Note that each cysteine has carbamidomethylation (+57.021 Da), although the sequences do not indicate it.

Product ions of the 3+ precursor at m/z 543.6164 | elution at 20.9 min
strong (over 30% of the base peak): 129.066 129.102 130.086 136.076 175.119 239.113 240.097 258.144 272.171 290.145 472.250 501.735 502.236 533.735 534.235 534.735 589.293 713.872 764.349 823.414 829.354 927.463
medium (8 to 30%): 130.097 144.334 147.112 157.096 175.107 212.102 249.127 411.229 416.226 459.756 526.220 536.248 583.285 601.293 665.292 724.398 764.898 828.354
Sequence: TTGRVPSNNINAQEK
ID confidence: probable, 90%
PTMs: none
Chemical formula: C66H113N23O25
Theoretical neutral mass: 1627.8278 Da
Error: -0.3 ppm
Intensity explained: 24%
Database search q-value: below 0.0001
Source protein: La ribonucleoprotein 1B (larp1b, A0A671XEP1)
Location: 105-119
Species: Sparus aurata
Precursor neutral mass: 1627.827 Da
Residues the ladder does not order: G3-R4, V5-N9, N11-E14
Interpreted peaks:
589.293	y5
130.086	y1-NH3
129.102	y1-H2O
713.872	y13++
258.144	y2-H2O
927.463	b9
416.226	b4
175.107	a2
147.112	y1

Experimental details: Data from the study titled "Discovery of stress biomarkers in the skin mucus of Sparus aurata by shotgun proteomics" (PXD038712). organism=Sparus aurata. Recorded for this sample: material: skin mucus; treatment: hypoxia. Digestion protease: trypsin. Which instrument? Q Exactive.